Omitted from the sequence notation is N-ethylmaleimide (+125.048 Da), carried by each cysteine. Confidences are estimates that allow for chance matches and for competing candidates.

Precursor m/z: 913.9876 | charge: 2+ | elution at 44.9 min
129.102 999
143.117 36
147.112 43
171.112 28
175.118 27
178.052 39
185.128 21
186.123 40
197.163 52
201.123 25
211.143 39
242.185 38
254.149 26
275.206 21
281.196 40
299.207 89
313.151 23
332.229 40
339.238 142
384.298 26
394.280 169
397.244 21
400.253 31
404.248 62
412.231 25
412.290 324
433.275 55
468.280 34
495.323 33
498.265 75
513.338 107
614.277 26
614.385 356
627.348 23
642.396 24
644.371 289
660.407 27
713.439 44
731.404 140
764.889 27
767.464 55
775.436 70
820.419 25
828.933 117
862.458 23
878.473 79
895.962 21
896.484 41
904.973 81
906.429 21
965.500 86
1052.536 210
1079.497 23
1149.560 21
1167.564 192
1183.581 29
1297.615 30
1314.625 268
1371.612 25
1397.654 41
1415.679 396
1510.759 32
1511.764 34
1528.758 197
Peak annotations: 147.112 is y1 +K, 275.206 is y2 +K, 332.229 is y3 +G, 433.275 is y4 +T, 644.371 is y6 +PN, 731.404 is y7 +S, 878.473 is y8 +F, 965.500 is y9 +S, 1052.536 is y10 +S, 1167.564 is y11 +D, 1314.625 is y12 +F, 1415.679 is y13 +T, 1528.758 is y14 +L, 764.889 is y14²⁺, 828.933 is y15²⁺ +K, 171.112 is b2 +GL, 299.207 is b3 +K, 412.290 is b4 +L, 513.338 is b5 +T, 660.407 is b6 +F, 775.436 is b7 +D, 862.458 is b8 +S, 129.102 is y1-H2O, 627.348 is y6-NH3, 1149.560 is y11-H2O, 1297.615 is y12-NH3, 1397.654 is y13-H2O, 1510.759 is y14-H2O, 820.419 is y15-NH3²⁺, 281.196 is b3-H2O, 394.280 is b4-H2O, 495.323 is b5-H2O, 642.396 is b6-H2O, 143.117 is a2, 384.298 is a4, 904.973 is precursor-H2O²⁺, 186.123 is internal GK, 242.185 is internal LK, 313.151 is internal PNT, 498.265 is internal PNTGK, 1511.764 is y14-H2O 13C
Potential peptides:
- GLKLTFDSSFSPNTGKK - confident
Mods: none
Calculated mass: 1825.9574 Da
Precursor error: +1.8 ppm
Cleavages seen: 14 of 16
Protein: Non-selective voltage-gated ion channel VDAC1 (Vdac1, Q9Z2L0)
Protein's organism: Rattus norvegicus

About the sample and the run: Sampled organism(s): Rattus norvegicus. Conditions of this sample: material: cardiac mitochondria; treatment: ex vivo ischemia-reperfusion; medium: hyperglycemic Krebs-Henseleit buffer. Peptides were generated by digestion with trypsin. MS instrument: Q Exactive HF.